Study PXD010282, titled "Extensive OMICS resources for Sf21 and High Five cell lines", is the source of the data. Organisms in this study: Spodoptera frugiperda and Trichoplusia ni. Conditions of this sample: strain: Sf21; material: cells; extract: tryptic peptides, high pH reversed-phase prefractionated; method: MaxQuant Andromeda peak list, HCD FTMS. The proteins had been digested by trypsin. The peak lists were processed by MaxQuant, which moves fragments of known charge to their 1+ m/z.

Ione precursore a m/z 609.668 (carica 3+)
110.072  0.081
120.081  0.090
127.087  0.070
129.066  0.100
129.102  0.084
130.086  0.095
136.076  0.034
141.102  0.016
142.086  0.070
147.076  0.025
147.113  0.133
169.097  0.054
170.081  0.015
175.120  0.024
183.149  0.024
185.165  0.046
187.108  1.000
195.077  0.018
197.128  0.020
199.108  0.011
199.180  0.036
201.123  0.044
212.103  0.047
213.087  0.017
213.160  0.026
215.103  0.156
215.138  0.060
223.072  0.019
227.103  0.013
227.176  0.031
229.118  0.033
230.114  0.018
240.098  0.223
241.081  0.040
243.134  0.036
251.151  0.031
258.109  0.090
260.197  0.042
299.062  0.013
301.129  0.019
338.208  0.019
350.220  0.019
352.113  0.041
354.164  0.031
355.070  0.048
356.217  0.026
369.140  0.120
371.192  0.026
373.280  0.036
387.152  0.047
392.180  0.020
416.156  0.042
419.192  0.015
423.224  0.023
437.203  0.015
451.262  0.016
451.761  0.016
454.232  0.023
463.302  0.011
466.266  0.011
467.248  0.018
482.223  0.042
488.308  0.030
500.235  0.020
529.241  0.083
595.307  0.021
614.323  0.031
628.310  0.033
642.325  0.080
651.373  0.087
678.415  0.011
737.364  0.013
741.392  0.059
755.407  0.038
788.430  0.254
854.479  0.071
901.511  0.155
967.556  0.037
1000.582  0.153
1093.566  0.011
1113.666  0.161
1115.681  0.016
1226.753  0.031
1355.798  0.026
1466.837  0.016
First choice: DVEQEILVIHYDLLK, high, 99%
Mods: none
Calculated monoisotopic mass: 1825.9826 Da
Matched intensity: 73%
Bonds covered: 12 of 14
Neutral mass: 1825.982 Da
Fragment annotation: 110.072 (Imm-H); 129.102 (y1-H2O+); 130.086 (y1-NH3+); 136.076 (Imm-Y); 147.113 (y1+); 185.165 (int. LV-CO); 187.108 (a2+); 199.180 (int. IL-CO); 201.123 (int. VE-CO); 213.160 (int. LV); 215.103 (b2+); 215.138 (int. EI-CO); 227.176 (int. IL); 229.118 (int. VE); 230.114 (int. EQ-CO); 240.098 (int. EQ-H2O); 243.134 (int. EI); 251.151 (int. IH); 258.109 (int. EQ); 260.197 (y2+); 301.129 (int. HY); 338.208 (int. EIL-H2O); 350.220 (int. VIH); 356.217 (int. EIL); 369.140 (int. EQE-H2O); 371.192 (int. QEI); 373.280 (y3+); 387.152 (int. EQE); 392.180 (int. YDL); 416.156 (int. HYD); 451.262 (y7++); 451.761 (y7++ isotope); 463.302 (int. LVIH); 488.308 (y4+); 500.235 (int. EQEI); 529.241 (int. IHYD); 651.373 (y5+); 788.430 (y6+); 901.511 (y7+); 1000.582 (y8+); 1113.666 (y9+); 1226.753 (y10+); 1355.798 (y11+); 1466.837 (y12-NH3+)